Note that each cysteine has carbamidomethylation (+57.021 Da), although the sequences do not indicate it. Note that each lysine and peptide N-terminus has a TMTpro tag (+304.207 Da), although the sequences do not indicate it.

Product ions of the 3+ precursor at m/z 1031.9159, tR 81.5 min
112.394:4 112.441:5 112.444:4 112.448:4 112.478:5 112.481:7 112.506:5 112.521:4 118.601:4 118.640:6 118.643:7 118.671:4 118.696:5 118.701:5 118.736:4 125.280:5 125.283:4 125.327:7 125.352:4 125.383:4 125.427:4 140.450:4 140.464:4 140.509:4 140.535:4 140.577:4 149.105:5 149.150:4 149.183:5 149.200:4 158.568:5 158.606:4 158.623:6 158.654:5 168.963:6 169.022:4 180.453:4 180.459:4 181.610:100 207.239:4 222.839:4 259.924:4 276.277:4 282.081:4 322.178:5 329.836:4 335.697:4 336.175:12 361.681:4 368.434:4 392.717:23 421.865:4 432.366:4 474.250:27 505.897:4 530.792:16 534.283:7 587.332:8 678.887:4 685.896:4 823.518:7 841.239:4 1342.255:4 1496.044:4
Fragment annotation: y5 at 823.518, b2 +ND at 534.283, b3^2 +H at 336.175, b4^2 +L at 392.717, b5^2 +Y at 474.250, b6^2 +I at 530.792, b7^2 +L at 587.332
Best candidate: NDHLYILLSTLEPTDAGILGTTK (0.90)
Share of listed intensity explained: 22%
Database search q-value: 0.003
Species: Homo sapiens
Order not fixed by the main ion series: N1-D2, L8-I18, L19-K23

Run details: Sample source (organism): Homo sapiens. The sample: material: Merkel cell carcinoma cells. The proteins had been digested by trypsin. Fragment spectra were generated by HCD and measured on Orbitrap Eclipse.